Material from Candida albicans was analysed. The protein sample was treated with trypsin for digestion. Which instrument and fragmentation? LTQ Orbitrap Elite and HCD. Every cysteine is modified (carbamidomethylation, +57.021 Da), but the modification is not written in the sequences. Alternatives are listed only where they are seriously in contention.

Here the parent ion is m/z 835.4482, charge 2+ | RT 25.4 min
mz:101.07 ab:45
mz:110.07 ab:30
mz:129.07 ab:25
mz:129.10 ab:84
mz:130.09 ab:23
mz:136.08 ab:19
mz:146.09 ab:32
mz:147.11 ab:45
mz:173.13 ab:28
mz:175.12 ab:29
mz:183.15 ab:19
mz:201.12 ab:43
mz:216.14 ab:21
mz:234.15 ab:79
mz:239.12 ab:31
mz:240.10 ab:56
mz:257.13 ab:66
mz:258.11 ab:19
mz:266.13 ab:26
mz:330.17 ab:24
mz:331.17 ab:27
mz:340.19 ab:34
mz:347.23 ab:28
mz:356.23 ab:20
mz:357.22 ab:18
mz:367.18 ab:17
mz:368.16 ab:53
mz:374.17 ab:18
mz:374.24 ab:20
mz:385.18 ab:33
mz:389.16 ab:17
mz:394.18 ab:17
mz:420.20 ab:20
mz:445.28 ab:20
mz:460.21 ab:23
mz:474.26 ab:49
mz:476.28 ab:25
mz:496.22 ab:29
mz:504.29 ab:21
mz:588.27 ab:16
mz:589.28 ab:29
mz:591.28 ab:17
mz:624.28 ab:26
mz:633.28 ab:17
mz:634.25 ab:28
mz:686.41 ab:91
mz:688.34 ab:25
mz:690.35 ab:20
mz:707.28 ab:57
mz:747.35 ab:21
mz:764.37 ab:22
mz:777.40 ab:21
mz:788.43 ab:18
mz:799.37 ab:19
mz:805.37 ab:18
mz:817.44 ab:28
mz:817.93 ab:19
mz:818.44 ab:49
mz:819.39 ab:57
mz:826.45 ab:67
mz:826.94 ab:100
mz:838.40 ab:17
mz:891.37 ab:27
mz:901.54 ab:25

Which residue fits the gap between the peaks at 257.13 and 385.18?
Peak-to-peak difference 128.05; matches glutamine (Q), residue mass 128.06.

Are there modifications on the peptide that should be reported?
No reportable modification.

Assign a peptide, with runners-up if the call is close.
QQQQQQSKPIEISK
Certainty: 99%

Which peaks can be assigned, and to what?
826.94 → p-17^2
686.41 → y6
129.10 → y1-18
234.15 → y2
826.45 → p-18^2
257.13 → b2
240.10 → b2-17
368.16 → b3-17
101.07 → a1
147.11 → y1
201.12 → int(IS)
340.19 → int(PIE)
385.18 → b3
239.12 → b2-18
496.22 → b4-17
347.23 → y3
173.13 → int(IS-28)
624.28 → b5-17
901.54 → y8
330.17 → int(EIS)
130.09 → y1-17
216.14 → y2-18
367.18 → b3-18

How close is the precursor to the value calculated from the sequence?
The theoretical m/z is 835.4470, which gives an error of +1.4 ppm.

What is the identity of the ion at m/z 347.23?
mz=347.23; ion=y3; description=the last 3 residues (ISK), charge 1+